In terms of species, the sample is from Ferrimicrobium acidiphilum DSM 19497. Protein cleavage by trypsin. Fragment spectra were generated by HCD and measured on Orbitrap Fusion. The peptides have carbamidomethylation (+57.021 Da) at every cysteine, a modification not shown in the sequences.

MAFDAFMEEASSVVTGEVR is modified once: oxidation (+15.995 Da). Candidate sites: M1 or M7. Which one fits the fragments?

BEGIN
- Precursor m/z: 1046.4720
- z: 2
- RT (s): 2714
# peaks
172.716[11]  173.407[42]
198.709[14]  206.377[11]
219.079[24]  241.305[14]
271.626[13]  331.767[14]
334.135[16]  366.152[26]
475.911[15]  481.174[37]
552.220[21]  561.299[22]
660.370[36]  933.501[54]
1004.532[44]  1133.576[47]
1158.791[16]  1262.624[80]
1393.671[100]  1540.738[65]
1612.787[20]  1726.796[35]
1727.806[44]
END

With the modification at M1, the peptide reads M[Oxidation]AFDAFMEEASSVVTGEVR. The fragment evidence, b4 at 481.174, y13 at 1393.671 and y14 at 1540.738, agrees with M1 but not with M7.

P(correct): 0.99
Matched peaks: y5 (561.299), y6 (660.370), y9 (933.501), y10 (1004.532), y11 (1133.576), y12 (1262.624), y13 (1393.671), y14 (1540.738), y16 (1726.796), b2 (219.079), b3 (366.152), b4 (481.174), b5 (552.220), y16 isotope (1727.806)